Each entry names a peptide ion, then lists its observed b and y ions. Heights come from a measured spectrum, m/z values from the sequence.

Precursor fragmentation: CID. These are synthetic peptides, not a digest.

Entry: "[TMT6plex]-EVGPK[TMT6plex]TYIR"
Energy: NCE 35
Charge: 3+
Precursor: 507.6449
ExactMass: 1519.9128
mz: [1006.625, 673.908, 617.366, 581.861, 552.314, 535.834, 532.327, 515.303, 485.310, 458.281, 455.290, 451.266, 359.213, 288.203, 175.119]
relInt: [20, 870, 1000, 290, 30, 420, 110, 80, 320, 80, 10, 20, 150, 20, 190]
ion: ["y6", "b8^2", "b7^2", "y8^2", "y4", "b6^2", "y7^2", "b3", "b5^2", "b2", "y5^2", "y3", "b1", "y2", "y1"]

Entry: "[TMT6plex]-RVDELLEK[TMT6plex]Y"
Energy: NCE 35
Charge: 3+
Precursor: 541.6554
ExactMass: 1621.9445
mz: [1084.620, 1023.592, 955.577, 894.550, 842.493, 781.466, 729.409, 721.443, 668.382, 600.367, 478.292, 421.750, 386.271, 365.208, 300.687, 243.174, 193.639, 182.081]
relInt: [10, 180, 20, 70, 70, 120, 20, 50, 250, 40, 240, 180, 20, 220, 1000, 10, 40, 20]
ion: ["b7", "y6", "b6", "y5", "b5", "y4", "b4", "b8^2", "y3", "b3", "b6^2", "b5^2", "b1", "b4^2", "b3^2", "b2^2", "b1^2", "y1"]

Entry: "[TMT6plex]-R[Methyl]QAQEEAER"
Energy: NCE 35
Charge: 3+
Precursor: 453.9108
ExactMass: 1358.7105
mz: [1056.564, 832.380, 761.342, 633.284, 599.383, 593.307, 528.785, 504.241, 493.267, 480.723, 428.746, 416.693, 400.287, 381.175, 375.199, 364.224, 317.146, 304.162, 300.195, 264.676, 200.647, 175.119]
relInt: [10, 30, 20, 170, 30, 1000, 440, 150, 340, 20, 270, 70, 40, 30, 200, 100, 10, 50, 60, 40, 10, 240]
ion: ["b7", "y7", "y6", "y5", "b3", "b8^2", "b7^2", "y4", "b6^2", "y8^2", "b5^2", "y7^2", "b1", "y6^2", "y3", "b4^2", "y5^2", "y2", "b3^2", "b2^2", "b1^2", "y1"]

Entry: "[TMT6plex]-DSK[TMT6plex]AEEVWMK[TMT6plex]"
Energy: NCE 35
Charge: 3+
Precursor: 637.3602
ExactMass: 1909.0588
mz: [1217.678, 1121.586, 1118.609, 1050.549, 989.567, 921.507, 860.524, 792.464, 789.487, 783.442, 767.902, 739.926, 702.382, 693.396, 609.343, 559.808, 507.316, 495.287, 432.229, 430.766, 395.247, 376.276, 345.197]
relInt: [53, 53, 105, 39, 26, 184, 26, 263, 13, 500, 211, 53, 408, 566, 1000, 790, 408, 368, 26, 79, 66, 316, 145]
ion: ["b7", "y7", "b6", "y6", "b5", "y5", "b4", "y4", "b3", "y9^2", "b9^2", "y8^2", "b8^2", "y3", "b7^2", "b6^2", "y2", "b5^2", "b2", "b4^2", "b3^2", "y1", "b1"]

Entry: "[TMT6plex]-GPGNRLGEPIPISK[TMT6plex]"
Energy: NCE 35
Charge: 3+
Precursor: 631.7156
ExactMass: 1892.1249
mz: [1220.695, 1182.729, 1069.646, 1012.624, 1010.558, 883.581, 881.515, 824.494, 803.978, 786.529, 759.435, 726.940, 715.919, 673.445, 669.919, 659.377, 610.851, 576.392, 555.309, 554.309, 506.816, 505.783, 463.308, 442.294, 441.266, 412.751, 376.276, 356.209, 337.226, 287.192]
relInt: [110, 20, 20, 10, 60, 460, 20, 20, 200, 30, 50, 20, 90, 1000, 20, 80, 300, 100, 60, 290, 460, 690, 340, 10, 120, 10, 80, 80, 110, 50]
ion: ["b10", "y9", "y8", "y7", "b8", "y6", "b7", "b6", "y13^2", "y5", "b13^2", "y11^2", "b12^2", "y4", "y10^2", "b11^2", "b10^2", "y3", "b4", "b9^2", "y7^2", "b8^2", "y2", "y6^2", "b3", "b6^2", "y1", "b5^2", "y4^2", "b1"]

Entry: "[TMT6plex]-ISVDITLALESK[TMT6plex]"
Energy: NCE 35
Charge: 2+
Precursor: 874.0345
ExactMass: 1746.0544
mz: [1404.815, 1371.793, 1317.783, 1284.761, 1218.714, 1155.719, 1103.687, 1042.635, 990.603, 971.597, 889.556, 858.513, 776.472, 757.466, 705.434, 702.911, 659.395, 644.382, 592.350, 529.355, 463.308, 445.281, 430.286, 376.276, 343.254]
relInt: [360, 90, 80, 220, 270, 150, 720, 800, 370, 240, 290, 440, 460, 210, 330, 20, 80, 1000, 250, 120, 420, 30, 170, 320, 150]
ion: ["y11", "b11", "y10", "b10", "y9", "b9", "y8", "b8", "y7", "b7", "y6", "b6", "y5", "b5", "y4", "y11^2", "y10^2", "b4", "y3", "b3", "y2", "y6^2", "b2", "y1", "b1"]